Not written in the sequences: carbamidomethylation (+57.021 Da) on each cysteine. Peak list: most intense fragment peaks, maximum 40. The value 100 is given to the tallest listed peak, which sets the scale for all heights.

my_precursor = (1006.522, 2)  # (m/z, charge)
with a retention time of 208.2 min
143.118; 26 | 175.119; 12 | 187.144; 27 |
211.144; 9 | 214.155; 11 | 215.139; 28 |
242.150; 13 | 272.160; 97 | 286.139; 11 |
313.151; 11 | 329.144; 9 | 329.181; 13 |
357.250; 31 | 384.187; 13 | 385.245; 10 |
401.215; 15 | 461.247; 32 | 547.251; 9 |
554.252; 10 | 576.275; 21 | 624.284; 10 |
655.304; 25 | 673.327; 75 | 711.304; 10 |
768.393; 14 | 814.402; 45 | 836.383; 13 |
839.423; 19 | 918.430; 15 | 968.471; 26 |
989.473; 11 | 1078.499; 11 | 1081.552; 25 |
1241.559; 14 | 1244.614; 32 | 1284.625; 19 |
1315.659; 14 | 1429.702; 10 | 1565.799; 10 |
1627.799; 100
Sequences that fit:
* TLGLPTNAYIEALTYTRD, probability 99%
PTMs: none | Elemental formula: C90H142N22O30 | Calculated mass: 2011.0262 Da | Residues whose order the peaks leave open: T1-L2, P5-T6, Y15-D18
Peaks accounted for: a2+ at 187.144, internal LP at 211.144, b2+ at 215.139, b3+ at 272.160, internal PTN at 313.151, a4+ at 357.250, internal PTNA at 384.187, b4+ at 385.245, internal PTNAY at 547.251, y4+ at 554.252, y5+ at 655.304, y6+ at 768.393, y14++ at 814.402, y7+ at 839.423, y8+ at 968.471, y9+ at 1081.552, y10+ at 1244.614, y11+ at 1315.659, y12+ at 1429.702, y14+ at 1627.799

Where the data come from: The peptides result from digestion with trypsin. Instrument = Q Exactive; fragmentation = HCD.